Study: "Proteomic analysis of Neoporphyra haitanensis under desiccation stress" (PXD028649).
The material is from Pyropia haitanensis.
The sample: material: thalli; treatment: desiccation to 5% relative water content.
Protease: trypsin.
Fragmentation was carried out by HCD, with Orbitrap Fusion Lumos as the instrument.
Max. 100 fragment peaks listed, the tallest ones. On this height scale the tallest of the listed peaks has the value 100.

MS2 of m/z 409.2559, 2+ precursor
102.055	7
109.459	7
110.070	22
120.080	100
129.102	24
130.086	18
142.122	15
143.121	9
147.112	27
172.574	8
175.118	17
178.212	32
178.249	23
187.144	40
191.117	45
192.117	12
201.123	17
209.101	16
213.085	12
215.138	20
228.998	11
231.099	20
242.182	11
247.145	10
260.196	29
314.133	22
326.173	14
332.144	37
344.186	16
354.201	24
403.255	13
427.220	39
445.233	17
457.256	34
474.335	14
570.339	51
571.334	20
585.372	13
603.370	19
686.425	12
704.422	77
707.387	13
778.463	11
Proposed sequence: ITETIIK
Assignment confidence: 0.99
Modifications: none
Chemical formula: C37H68N8O12
Theoretical neutral mass: 816.4957 Da
Precursor error: +1.9 ppm
Matched intensity: 42%
From protein: Nitrogen regulatory protein PII (glnB, M9PRR2)
Precursor neutral mass: 816.497 Da
Assignments: immonium E at 102.055; y1-H2O at 129.102; y1-NH3 at 130.086; y1 at 147.112; a2 at 187.144; b2 at 215.138; y2 at 260.196; int TET-H2O at 314.133; b3-H2O at 326.173; int TET at 332.144; b3 at 344.186; b4-H2O at 427.220; b4 at 445.233; y4 at 474.335; y5 at 603.370; y6 at 704.422